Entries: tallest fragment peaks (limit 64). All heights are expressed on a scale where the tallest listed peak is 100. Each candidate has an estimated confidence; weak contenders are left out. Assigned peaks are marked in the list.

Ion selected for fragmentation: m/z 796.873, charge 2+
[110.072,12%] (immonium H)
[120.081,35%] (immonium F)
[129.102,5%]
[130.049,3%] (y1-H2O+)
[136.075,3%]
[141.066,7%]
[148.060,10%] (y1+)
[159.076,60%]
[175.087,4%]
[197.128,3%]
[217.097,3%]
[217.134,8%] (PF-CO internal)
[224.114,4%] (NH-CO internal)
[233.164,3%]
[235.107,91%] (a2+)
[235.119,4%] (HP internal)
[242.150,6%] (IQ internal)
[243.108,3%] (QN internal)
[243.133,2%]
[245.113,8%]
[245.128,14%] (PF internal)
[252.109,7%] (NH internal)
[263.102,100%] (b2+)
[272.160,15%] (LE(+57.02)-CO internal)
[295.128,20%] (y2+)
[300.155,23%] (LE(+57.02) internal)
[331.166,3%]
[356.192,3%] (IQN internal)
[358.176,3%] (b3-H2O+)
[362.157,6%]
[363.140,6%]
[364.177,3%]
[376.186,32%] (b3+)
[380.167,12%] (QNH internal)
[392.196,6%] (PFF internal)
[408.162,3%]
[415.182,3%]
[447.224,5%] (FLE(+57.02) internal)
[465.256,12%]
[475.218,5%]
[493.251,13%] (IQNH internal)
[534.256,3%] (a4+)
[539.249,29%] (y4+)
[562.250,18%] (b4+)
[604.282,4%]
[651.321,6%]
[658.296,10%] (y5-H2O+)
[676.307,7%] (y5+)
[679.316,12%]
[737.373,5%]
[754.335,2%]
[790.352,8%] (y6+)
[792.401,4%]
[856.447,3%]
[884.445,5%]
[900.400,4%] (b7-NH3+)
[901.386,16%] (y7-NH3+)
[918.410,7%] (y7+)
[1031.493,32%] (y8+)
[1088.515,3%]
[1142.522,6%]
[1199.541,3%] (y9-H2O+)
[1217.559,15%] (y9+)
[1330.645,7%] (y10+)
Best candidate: DFLE(+57.02)IQNHPFFE - strong, 90%
Modifications: carbamidomethylation on E4; Matched intensity: 76%; Cleavages seen: 9 of 11; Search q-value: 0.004; Protein: Serine/threonine-protein kinase Sgk3 (SGK3, Q96BR1); Position in protein: 409-420; Measured neutral mass: 1591.731 Da

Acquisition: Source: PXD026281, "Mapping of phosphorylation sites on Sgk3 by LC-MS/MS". Organism of origin: Homo sapiens. Proteins were cut into peptides with Glu-C. The mass spectrometer used for acquisition was Q Exactive. Fragment peaks have been charge-reduced to 1+ wherever their charge could be determined.